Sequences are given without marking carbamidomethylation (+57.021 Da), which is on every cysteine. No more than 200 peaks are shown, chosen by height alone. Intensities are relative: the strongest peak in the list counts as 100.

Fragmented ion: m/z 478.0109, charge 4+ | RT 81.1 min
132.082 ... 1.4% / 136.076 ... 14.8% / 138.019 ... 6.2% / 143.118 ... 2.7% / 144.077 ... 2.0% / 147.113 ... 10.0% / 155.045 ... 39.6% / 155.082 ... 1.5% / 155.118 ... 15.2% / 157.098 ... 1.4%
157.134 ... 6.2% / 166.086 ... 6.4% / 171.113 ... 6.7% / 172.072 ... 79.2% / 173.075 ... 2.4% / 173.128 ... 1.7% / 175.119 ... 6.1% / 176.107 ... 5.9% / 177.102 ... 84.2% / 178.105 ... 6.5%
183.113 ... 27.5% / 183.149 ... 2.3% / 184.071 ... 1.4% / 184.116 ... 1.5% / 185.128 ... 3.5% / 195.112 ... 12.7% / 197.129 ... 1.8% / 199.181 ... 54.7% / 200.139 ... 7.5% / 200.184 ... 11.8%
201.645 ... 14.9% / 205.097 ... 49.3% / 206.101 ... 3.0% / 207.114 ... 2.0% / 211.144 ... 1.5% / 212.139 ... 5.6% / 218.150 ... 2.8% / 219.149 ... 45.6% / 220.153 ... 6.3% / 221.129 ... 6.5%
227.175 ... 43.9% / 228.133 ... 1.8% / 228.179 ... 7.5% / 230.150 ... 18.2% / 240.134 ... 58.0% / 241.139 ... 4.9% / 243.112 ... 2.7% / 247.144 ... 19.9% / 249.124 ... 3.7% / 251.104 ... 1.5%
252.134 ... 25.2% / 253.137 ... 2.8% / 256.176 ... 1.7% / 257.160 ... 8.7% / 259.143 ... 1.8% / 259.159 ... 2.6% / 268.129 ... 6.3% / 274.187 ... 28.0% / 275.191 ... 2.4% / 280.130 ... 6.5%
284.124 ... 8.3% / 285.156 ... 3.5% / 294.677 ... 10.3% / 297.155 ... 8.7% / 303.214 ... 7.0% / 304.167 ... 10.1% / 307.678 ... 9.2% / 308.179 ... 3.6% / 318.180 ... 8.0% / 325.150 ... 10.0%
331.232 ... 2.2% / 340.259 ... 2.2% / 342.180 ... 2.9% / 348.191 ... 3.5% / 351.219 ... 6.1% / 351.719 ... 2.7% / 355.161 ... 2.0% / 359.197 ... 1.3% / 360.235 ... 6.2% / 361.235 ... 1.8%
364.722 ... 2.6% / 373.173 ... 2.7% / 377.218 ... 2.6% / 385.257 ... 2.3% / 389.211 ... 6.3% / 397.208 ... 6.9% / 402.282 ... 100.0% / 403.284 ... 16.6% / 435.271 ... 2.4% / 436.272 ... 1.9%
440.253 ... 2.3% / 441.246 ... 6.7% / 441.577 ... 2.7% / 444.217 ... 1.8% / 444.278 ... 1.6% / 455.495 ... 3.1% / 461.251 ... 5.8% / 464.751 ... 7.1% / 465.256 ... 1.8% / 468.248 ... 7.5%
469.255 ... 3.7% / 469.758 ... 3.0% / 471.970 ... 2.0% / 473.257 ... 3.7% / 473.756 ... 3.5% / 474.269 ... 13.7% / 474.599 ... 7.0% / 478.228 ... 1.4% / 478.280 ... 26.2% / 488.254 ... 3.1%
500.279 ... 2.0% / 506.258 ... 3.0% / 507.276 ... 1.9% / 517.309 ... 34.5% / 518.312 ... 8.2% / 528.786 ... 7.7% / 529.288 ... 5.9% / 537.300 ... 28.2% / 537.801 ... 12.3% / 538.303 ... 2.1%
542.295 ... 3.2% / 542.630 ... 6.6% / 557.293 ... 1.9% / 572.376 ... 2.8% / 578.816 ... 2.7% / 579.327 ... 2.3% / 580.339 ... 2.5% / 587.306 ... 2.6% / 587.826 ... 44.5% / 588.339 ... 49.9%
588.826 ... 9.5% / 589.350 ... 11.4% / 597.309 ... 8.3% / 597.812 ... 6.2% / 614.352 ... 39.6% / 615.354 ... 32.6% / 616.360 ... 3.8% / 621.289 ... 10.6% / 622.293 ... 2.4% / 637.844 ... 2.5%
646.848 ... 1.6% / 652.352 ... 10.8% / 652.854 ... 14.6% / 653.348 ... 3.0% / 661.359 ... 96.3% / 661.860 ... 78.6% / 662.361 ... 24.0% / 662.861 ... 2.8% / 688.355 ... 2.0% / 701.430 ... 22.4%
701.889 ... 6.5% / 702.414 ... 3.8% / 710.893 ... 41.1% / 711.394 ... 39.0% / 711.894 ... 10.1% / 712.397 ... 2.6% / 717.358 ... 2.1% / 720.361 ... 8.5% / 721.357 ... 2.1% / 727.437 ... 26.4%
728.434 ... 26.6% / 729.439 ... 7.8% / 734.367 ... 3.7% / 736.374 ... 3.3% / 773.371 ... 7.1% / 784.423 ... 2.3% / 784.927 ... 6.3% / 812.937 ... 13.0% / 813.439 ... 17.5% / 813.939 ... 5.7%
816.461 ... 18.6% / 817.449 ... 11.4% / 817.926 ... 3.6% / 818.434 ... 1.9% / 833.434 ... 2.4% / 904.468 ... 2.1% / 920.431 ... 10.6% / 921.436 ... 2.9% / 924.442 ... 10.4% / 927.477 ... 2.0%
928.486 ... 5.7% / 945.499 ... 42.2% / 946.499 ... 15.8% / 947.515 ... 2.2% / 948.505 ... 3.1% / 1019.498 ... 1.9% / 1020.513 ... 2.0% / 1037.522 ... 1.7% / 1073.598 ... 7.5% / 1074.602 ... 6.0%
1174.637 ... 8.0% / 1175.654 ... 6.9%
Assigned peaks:
143.118 → internal IG-CO
144.077 → a2
147.113 → y1
155.045 → b2-NH3
157.134 → internal LA-CO
171.113 → internal IG
172.072 → b2
173.075 → b2 M+1
177.102 → internal GF-CO
178.105 → internal GF-CO M+1
185.128 → internal LA
200.139 → internal NI-CO
201.645 → y3(2+)
205.097 → internal GF
206.101 → internal GF M+1
212.139 → internal TK-H2O
219.149 → internal FV-CO
220.153 → internal FV-CO M+1
221.129 → internal FT-CO
228.133 → internal NI
230.150 → internal TK
247.144 → internal FV
249.124 → internal FT
256.176 → internal VR
257.160 → a3
259.159 → y4(2+)
268.129 → b3-NH3
285.156 → b3
294.677 → y5(2+)
303.214 → y2
304.167 → internal GFV
318.180 → internal IGF
325.150 → b4-NH3
342.180 → b4
348.191 → internal VFT
351.219 → y6(2+)
351.719 → y6(2+) M+1
355.161 → internal KED-H2O
373.173 → internal KED
377.218 → internal FTK
385.257 → y3-NH3
402.282 → y3
403.284 → y3 M+1
441.246 → y11(3+)
441.577 → y11(3+) M+1
473.257 → y8(2+)
473.756 → y8(2+) M+1
474.269 → y12(3+)
474.599 → y12(3+) M+1
500.279 → y4-NH3
506.258 → internal FTKE
517.309 → y4
518.312 → y4 M+1
528.786 → y9-NH3(2+)
529.288 → y9-NH3(2+) M+1
537.300 → y9(2+)
537.801 → y9(2+) M+1
538.303 → y9(2+) M+2
542.295 → y14(3+)
578.816 → y10-H2O(2+)
587.826 → y10(2+)
652.352 → y11-H2O(2+)
652.854 → y11-H2O(2+) M+1
661.359 → y11(2+)
661.860 → y11(2+) M+1
662.361 → y11(2+) M+2
662.861 → y11(2+) M+3
688.355 → b13-NH3(2+)
701.430 → y6
701.889 → y12-H2O(2+)
710.893 → y12(2+)
711.394 → y12(2+) M+1
711.894 → y12(2+) M+2
712.397 → y12(2+) M+3
784.423 → y13(2+)
812.937 → y14(2+)
813.439 → y14(2+) M+1
813.939 → y14(2+) M+2
816.461 → y7
945.499 → y8
946.499 → y8 M+1
1073.598 → y9
1074.602 → y9 M+1
1174.637 → y10
Interpretation: GNIGFVFTKEDLADVRK (0.99)
Elemental formula: C86H137N23O26 | Calculated mass: 1908.0105 Da | Precursor mass error: +2.1 ppm | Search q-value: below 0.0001 | Protein's organism: Nematostella vectensis | Neutral mass: 1908.014 Da | Residues whose order the peaks leave open: G1-N2

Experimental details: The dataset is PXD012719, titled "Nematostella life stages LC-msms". The origin of the sample is Nematostella vectensis. The sample was digested using trypsin. Data were collected with HCD fragmentation on Q Exactive.